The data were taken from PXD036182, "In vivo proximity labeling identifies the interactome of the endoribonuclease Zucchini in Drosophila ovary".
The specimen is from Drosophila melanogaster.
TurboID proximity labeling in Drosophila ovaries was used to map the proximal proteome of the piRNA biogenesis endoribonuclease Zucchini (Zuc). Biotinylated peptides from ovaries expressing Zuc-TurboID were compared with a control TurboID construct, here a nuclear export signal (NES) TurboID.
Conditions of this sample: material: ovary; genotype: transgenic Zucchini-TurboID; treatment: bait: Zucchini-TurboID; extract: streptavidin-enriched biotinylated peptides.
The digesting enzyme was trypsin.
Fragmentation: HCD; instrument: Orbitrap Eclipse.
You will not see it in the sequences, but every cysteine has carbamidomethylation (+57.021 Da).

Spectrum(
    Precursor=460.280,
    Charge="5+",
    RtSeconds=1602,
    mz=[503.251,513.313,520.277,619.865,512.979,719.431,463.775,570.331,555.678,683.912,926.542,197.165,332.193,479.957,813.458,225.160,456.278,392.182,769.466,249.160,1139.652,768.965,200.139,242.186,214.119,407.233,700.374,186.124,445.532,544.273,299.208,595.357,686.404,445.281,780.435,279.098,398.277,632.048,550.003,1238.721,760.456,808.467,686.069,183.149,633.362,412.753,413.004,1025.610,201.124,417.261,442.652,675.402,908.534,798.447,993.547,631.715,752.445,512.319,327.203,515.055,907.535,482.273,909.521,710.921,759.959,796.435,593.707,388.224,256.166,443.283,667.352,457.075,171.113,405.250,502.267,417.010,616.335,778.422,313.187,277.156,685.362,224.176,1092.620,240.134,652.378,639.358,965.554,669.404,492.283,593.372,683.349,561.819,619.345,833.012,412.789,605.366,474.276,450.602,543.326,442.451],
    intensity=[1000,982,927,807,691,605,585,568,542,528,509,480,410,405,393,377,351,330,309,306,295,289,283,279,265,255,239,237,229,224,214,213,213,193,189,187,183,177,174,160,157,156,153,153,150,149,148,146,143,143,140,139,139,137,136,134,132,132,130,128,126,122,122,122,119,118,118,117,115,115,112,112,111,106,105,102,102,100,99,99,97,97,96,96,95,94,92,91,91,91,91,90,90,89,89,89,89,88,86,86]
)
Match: KLYDIKVAKVNVLIRPDGQK - 0.99
Modified residues: none; Share of listed intensity explained: 77%; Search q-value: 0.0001; From protein: IP17216p (RpL23a, A1A6X4); Location: 228-247; Protein's organism: Drosophila melanogaster
Assigned peaks: 332.193 [y3], 544.273 [y5], 700.374 [y6], 813.458 [y7], 407.233 [y7²⁺], 926.542 [y8], 463.775 [y8²⁺], 1025.610 [y9], 513.313 [y9²⁺], 1139.652 [y10], 570.331 [y10²⁺], 1238.721 [y11], 619.865 [y11²⁺], 683.912 [y12²⁺], 456.278 [y12³⁺], 719.431 [y13²⁺], 479.957 [y13³⁺], 768.965 [y14²⁺], 512.979 [y14³⁺], 833.012 [y15²⁺], 555.678 [y15³⁺], 593.372 [y16³⁺], 631.715 [y17³⁺], 686.069 [y18³⁺], 242.186 [b2], 405.250 [b3], 520.277 [b4], 633.362 [b5], 683.349 [y6-NH3], 796.435 [y7-NH3], 908.534 [y8-H2O], 909.521 [y8-NH3], 561.819 [y10-NH3²⁺], 675.402 [y12-NH3²⁺], 710.921 [y13-NH3²⁺], 759.959 [y14-H2O²⁺], 760.456 [y14-NH3²⁺], 224.176 [b2-H2O], 225.160 [b2-NH3], 388.224 [b3-NH3], 502.267 [b4-H2O], 503.251 [b4-NH3], 616.335 [b5-NH3], 492.283 [a4], 605.366 [a5], 171.113 [int VA], 186.124 [int VN-CO], 200.139 [int AK], 214.119 [int VN], 249.160 [int LY-CO], 277.156 [int LY], 279.098 [int YD], 299.208 [int KVA], 313.187 [int VNV], 327.203 [int NVL], 392.182 [int LYD], 398.277 [int VAKV], 482.273 [int IRPD], 593.707 [y16³⁺ iso1], 632.048 [y17³⁺ iso1], 686.404 [y18³⁺ iso1], 769.466 [y14²⁺ iso1]